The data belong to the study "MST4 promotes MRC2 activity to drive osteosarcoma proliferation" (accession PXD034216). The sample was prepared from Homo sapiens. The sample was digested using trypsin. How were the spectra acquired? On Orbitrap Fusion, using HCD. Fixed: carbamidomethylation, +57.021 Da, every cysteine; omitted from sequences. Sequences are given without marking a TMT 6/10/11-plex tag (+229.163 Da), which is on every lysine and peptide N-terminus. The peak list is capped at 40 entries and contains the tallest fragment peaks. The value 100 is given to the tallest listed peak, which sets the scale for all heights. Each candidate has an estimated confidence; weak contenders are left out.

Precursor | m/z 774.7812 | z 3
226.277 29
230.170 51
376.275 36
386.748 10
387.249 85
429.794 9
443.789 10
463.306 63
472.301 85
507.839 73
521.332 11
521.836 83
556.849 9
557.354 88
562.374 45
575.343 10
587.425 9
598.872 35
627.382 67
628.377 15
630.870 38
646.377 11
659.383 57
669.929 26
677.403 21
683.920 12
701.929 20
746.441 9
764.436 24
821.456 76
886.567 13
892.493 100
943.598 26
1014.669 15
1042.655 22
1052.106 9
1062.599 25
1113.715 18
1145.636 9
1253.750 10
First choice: KADIGVAM[+15.9949]GIAGSDVSK
Reliability: 99%
Modifications: oxidation on M8
Error: -0.7 ppm
Backbone bonds with an ion: 15 of 16
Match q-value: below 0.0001
Precursor neutral mass: 2321.322 Da
Peaks accounted for:
m/z 230.170: whole tag
m/z 376.275: y1+
m/z 387.249: b3++
m/z 443.789: b4++
m/z 463.306: y2+
m/z 472.301: b5++
m/z 521.836: b6++
m/z 557.354: b7++
m/z 562.374: y3+
m/z 587.425: b1+
m/z 630.870: b8++
m/z 659.383: b9++
m/z 677.403: y4+
m/z 764.436: y5+
m/z 821.456: y6+
m/z 886.567: b4+
m/z 892.493: y7+
m/z 943.598: b5+
m/z 1014.669: a6+
m/z 1042.655: b6+
m/z 1062.599: y9+
m/z 1145.636: y10-CH4SO+